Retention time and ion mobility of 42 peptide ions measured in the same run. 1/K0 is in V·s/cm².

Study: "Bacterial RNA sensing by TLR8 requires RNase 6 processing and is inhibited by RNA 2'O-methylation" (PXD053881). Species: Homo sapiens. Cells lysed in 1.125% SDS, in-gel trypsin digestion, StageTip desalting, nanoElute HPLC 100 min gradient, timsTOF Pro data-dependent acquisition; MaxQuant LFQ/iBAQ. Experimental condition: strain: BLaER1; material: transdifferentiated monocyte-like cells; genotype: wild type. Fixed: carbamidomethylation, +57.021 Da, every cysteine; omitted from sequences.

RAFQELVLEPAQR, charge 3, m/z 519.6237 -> 1/K0 0.844, RT 48.2 min
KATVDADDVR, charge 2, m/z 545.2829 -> 1/K0 0.899, RT 7.4 min
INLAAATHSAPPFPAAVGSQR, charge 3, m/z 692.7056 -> 1/K0 0.871, RT 61.3 min
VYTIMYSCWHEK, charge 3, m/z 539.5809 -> 1/K0 0.846, RT 50.5 min
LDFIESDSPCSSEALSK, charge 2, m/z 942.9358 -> 1/K0 1.106, RT 58.7 min
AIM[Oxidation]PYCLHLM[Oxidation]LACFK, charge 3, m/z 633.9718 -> 1/K0 0.841, RT 51.5 min
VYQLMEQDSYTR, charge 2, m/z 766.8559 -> 1/K0 1.018, RT 44.0 min
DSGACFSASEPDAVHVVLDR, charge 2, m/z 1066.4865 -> 1/K0 1.203, RT 66.6 min
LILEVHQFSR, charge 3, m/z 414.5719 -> 1/K0 0.769, RT 47.4 min
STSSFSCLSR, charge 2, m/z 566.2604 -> 1/K0 0.874, RT 22.8 min
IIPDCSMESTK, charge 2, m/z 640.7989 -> 1/K0 0.922, RT 25.6 min
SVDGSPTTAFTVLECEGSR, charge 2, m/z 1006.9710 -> 1/K0 1.147, RT 69.8 min
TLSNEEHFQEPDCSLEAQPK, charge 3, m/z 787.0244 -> 1/K0 0.915, RT 40.5 min
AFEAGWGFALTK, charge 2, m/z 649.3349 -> 1/K0 0.954, RT 75.4 min
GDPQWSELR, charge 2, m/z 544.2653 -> 1/K0 0.870, RT 36.9 min
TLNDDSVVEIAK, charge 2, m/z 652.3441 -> 1/K0 0.945, RT 44.5 min
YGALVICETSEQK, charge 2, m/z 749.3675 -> 1/K0 1.013, RT 40.7 min
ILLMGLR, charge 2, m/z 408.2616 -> 1/K0 0.770, RT 60.7 min
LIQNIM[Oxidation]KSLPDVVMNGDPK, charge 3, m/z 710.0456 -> 1/K0 0.939, RT 70.7 min
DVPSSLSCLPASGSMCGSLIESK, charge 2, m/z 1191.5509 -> 1/K0 1.258, RT 75.2 min
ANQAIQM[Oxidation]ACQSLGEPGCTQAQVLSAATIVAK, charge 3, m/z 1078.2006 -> 1/K0 1.110, RT 76.8 min
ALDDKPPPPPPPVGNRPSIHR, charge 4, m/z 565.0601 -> 1/K0 0.898, RT 29.1 min
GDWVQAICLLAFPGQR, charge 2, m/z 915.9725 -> 1/K0 1.104, RT 91.6 min
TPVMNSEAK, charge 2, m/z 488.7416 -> 1/K0 0.853, RT 8.0 min
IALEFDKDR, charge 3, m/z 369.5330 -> 1/K0 0.743, RT 32.4 min
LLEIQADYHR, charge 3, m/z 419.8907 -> 1/K0 0.741, RT 35.7 min
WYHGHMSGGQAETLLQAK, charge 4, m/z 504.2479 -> 1/K0 0.853, RT 39.8 min
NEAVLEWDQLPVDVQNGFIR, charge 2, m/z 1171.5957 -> 1/K0 1.249, RT 88.6 min
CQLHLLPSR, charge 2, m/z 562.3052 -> 1/K0 0.890, RT 32.0 min
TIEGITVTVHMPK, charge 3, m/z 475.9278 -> 1/K0 0.817, RT 55.5 min
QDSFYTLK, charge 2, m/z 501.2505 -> 1/K0 0.848, RT 36.2 min
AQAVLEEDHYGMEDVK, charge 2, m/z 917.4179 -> 1/K0 1.104, RT 40.1 min
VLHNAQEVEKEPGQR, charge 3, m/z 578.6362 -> 1/K0 0.854, RT 8.5 min
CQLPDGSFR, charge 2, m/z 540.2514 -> 1/K0 0.882, RT 30.3 min
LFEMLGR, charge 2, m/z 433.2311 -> 1/K0 0.775, RT 57.0 min
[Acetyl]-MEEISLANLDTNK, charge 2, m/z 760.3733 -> 1/K0 1.057, RT 82.0 min
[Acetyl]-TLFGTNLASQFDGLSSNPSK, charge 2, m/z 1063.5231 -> 1/K0 1.224, RT 93.8 min
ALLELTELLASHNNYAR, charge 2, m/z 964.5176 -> 1/K0 1.225, RT 81.7 min
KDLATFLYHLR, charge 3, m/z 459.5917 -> 1/K0 0.782, RT 62.2 min
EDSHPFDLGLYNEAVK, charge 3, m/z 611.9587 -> 1/K0 0.863, RT 65.8 min
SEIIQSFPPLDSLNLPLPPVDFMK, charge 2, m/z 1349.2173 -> 1/K0 1.415, RT 95.1 min
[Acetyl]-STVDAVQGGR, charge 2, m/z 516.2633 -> 1/K0 0.852, RT 27.7 min